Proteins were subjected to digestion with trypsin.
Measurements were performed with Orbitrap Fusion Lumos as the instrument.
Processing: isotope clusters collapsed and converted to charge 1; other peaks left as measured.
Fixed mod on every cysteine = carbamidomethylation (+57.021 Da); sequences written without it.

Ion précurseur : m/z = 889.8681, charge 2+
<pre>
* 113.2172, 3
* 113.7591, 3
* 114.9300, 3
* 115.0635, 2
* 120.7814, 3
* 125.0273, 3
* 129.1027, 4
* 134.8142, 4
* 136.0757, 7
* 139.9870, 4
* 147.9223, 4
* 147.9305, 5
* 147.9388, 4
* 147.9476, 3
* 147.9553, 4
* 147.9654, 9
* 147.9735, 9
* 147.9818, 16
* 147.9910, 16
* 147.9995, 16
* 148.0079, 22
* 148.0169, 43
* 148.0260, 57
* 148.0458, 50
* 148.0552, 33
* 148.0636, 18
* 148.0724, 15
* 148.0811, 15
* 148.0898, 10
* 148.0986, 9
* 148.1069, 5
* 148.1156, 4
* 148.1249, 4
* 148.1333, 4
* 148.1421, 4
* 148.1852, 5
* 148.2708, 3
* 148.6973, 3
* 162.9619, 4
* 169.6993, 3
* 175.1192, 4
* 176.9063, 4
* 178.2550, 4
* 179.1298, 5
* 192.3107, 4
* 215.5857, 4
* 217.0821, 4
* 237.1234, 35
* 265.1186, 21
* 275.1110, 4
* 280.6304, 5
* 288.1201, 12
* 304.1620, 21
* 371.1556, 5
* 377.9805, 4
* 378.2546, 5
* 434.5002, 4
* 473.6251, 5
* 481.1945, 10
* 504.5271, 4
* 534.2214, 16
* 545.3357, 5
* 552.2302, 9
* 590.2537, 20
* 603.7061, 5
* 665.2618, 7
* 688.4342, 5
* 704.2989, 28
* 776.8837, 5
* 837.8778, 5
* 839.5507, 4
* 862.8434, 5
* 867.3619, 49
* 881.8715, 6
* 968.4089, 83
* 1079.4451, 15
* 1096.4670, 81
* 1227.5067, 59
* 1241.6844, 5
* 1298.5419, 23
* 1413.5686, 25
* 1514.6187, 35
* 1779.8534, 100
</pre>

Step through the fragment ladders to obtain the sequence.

From precursor m/z 889.8681 and charge 2+, the neutral mass comes to 1777.722 Da.

y ions in order from the C-terminus, measured from water plus a proton (19.018):
y1 175.1192: +156.1014 = R
y2 304.1620: +129.0428 = E
y? 590.2537: +286.0917 = residues left unassigned
y? 704.2989: +114.0452 = N
y? 867.3619: +163.0630 = Y
y? 968.4089: +101.0470 = T
y? 1096.4670: +128.0581 = Q
y? 1227.5067: +131.0397 = M
y? 1298.5419: +71.0352 = A
y? 1413.5686: +115.0267 = D
y? 1514.6187: +101.0501 = T
Step from the final y ion to the whole peptide (MH+): 264.11 = a gap (could be T + Y, in either order)

b ladder (N-terminus first), start = proton (1.007):
b2 265.1186: +264.1113 = a gap (could be T + Y, in either order)
b4 481.1945: +216.0759 = a gap (could be D + T, or E + S, in either order)
b5 552.2302: +71.0357 = A

These steps get as far as [gap 264.1113]TDAMQTYN[gap 286.0917]ER, leaving the gaps open.

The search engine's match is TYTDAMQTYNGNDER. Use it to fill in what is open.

264.1113 Da is TY, whose residues add up to 264.111.
286.0917 Da is GND, whose residues add up to 286.091.
Its calculated mass is 1777.721 Da, and the precursor gives 1777.722.

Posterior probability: 0.99
Assignments: y8 (968.4089); y9 (1096.4670); y10 (1227.5067); y7 (867.3619); a2 (237.1234); y13 (1514.6187); y6 (704.2989); y12 (1413.5686); y11 (1298.5419); y2 (304.1620); b2 (265.1186); y5 (590.2537); b5-H2O (534.2214); y9-NH3 (1079.4451); TDA internal (288.1201); b4 (481.1945); b5 (552.2302); b6-H2O (665.2618); immonium Y (136.0757); TD internal (217.0821); y1 (175.1192)